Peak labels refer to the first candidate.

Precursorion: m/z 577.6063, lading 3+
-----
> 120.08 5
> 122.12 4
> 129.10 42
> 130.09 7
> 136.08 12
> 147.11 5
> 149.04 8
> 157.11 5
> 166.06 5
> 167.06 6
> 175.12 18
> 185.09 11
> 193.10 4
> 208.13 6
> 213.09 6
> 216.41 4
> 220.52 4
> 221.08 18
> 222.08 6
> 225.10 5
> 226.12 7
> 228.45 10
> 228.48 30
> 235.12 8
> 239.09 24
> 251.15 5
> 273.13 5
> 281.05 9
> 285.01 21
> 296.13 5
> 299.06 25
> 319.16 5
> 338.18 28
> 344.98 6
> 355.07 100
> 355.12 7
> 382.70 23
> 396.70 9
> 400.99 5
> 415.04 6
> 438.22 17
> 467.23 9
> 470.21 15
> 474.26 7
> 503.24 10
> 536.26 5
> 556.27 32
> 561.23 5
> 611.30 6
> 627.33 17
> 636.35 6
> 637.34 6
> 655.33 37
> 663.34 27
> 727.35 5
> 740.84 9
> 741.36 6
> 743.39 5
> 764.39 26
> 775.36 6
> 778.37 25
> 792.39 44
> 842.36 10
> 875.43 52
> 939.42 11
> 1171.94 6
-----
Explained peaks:
175.12: y_1
338.18: y_2
467.23: y_3
727.35: y_5
842.36: y_6
939.42: y_7
470.21: y_7²⁺
655.33: b_5
792.39: b_6
396.70: b_6²⁺
157.11: y_1-H2O
663.34: y_5-CH4SO
778.37: y_6-CH4SO
875.43: y_7-CH4SO
438.22: y_7-CH4SO²⁺
474.26: b_4-H2O
319.16: b_5-H2O²⁺
775.36: b_6-NH3
627.33: a_5
764.39: a_6
556.27: precursor-CH4SO³⁺
136.08: immonium Y
Top candidate: RHPTYHPDM(ox)IEYR
Certainty: confident, 99%
Other possibilities: n/a
Chemical formula: C76H111N23O22S; Error: -1.4 ppm; Matched intensity: 45%; Backbone bonds with an ion: 7 of 12; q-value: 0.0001; Residues whose order the peaks leave open: R1-Y5, M9-I10

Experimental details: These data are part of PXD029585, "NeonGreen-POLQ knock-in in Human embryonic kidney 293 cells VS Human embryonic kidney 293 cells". This one is from Homo sapiens. Conditions of this sample: strain: HEK-293T; material: nuclear extract; extract: mNeonGreen-Trap immunoprecipitation. Proteolysis was carried out with trypsin. Instrument: Orbitrap Exploris 480, HCD.